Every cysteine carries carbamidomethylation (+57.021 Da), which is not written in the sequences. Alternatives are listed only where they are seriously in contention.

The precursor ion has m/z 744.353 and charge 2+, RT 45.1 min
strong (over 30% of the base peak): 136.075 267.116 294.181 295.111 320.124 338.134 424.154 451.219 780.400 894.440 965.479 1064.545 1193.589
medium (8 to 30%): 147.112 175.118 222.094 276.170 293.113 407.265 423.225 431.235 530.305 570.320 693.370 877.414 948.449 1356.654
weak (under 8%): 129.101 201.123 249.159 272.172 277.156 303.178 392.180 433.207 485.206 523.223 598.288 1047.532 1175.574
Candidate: MYEVANSYVQQR, probability 0.99
Modifications: none | Formula: C64H98N18O21S | Share of listed intensity explained: 64% | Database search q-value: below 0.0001 | Precursor neutral mass: 1486.691 Da | Residues whose order the peaks leave open: none
Matched peaks: 175.12 -> y(1) | 303.18 -> y(2) | 431.24 -> y(3) | 530.31 -> y(4) | 693.37 -> y(5) | 780.40 -> y(6) | 894.44 -> y(7) | 965.48 -> y(8) | 1064.55 -> y(9) | 1193.59 -> y(10) | 1356.65 -> y(11) | 295.11 -> b(2) | 424.15 -> b(3) | 523.22 -> b(4) | 877.41 -> y(7)-NH3 | 948.45 -> y(8)-NH3 | 1175.57 -> y(10)-H2O | 267.12 -> a(2) | 293.11 -> int. YE | 392.18 -> int. YEV | 136.08 -> Y immonium

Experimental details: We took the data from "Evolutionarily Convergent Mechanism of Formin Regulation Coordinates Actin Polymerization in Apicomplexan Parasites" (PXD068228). Organism(s): Toxoplasma gondii ME49. Sample conditions: strain: ME49; extract: in-gel tryptic digest. The protease here was trypsin. Data were collected on Orbitrap Eclipse.